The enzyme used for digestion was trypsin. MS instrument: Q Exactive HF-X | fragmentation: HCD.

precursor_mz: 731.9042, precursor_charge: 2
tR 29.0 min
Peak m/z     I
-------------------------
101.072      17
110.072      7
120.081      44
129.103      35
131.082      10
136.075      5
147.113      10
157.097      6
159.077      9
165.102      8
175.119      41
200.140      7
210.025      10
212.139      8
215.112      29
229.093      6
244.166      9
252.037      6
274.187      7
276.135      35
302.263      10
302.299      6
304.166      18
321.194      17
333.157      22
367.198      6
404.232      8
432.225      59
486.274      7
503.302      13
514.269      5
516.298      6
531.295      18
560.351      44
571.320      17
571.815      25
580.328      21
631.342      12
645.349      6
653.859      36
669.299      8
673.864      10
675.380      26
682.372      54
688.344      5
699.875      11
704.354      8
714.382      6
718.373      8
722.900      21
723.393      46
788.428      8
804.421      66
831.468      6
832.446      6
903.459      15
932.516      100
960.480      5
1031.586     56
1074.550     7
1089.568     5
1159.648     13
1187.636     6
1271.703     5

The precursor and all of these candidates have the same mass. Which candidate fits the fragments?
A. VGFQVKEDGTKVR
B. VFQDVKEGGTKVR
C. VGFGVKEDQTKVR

Candidate A.

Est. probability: 99%
Matched peaks: 101.072 [immonium Q] | 120.081 [immonium F] | 129.103 [a2] | 131.082 [int. GT-CO] | 157.097 [b2] | 159.077 [int. GT] | 175.119 [y1] | 274.187 [y2] | 276.135 [int. FQ] | 304.166 [b3] | 321.194 [b6-H2O 2+] | 333.157 [int. GFQ] | 404.232 [a4] | 432.225 [b4] | 503.302 [a5] | 514.269 [b5-NH3] | 516.298 [y9 2+] | 531.295 [b5] | 560.351 [y5] | 571.320 [y10-H2O 2+] | 571.815 [y10-NH3 2+] | 580.328 [y10 2+] | 645.349 [y11-NH3 2+] | 653.859 [y11 2+] | 673.864 [y12-NH3 2+] | 675.380 [y6] | 682.372 [y12 2+] | 722.900 [precursor-H2O 2+] | 723.393 [precursor-NH3 2+] | 788.428 [b7] | 804.421 [y7] | 903.459 [b8] | 932.516 [y8] | 960.480 [b9] | 1031.586 [y9] | 1159.648 [y10]